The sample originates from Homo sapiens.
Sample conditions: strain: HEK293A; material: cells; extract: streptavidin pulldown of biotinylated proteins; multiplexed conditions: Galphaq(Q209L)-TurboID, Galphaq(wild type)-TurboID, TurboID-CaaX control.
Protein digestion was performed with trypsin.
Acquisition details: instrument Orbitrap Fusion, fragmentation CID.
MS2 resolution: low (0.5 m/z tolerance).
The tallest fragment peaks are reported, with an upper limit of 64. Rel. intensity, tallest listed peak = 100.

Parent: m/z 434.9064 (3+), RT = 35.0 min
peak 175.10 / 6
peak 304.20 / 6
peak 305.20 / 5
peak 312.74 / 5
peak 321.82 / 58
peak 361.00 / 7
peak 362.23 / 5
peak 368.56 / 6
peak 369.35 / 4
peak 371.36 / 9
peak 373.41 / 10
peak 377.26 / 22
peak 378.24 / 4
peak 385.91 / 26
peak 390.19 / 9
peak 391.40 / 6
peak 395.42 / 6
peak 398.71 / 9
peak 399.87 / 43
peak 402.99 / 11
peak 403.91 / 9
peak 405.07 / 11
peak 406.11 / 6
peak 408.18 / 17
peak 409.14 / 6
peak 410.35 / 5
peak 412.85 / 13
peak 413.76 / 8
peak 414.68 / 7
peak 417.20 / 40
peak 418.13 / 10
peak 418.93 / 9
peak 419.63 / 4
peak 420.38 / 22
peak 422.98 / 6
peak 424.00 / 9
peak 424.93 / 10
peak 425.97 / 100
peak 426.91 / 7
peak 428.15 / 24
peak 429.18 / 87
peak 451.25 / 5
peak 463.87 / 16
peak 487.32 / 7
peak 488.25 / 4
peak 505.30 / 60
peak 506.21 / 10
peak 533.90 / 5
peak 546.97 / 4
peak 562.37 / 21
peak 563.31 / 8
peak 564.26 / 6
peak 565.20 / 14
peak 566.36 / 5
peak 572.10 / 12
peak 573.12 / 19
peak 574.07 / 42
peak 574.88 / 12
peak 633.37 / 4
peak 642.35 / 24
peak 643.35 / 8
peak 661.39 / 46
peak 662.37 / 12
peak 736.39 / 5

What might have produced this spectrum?
(tmtpro)-EQVHQTTR
Estimated confidence: high
Runners-up: none

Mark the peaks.
prec-H2O+++	429.18
y4	505.30
y5++	321.82
b3	661.39
b4++	399.87
y5	642.35
y3	377.26
b2	562.37
b5++	463.87
b3 13C	662.37
y4 13C	506.21
y6++	371.36
y5 13C	643.35
b2 13C	563.31
y4-H2O	487.32
y1	175.10
y3 13C	378.24
a3	633.37

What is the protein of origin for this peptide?
Keratin, type I cytoskeletal 17 (KRT17, Q04695), residues 425 to 432.

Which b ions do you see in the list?
b2, b3, b4 and b5.

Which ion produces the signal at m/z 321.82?
Identity of m/z 321.82: y5++ - the last 5 residues (HQTTR), charge 2+.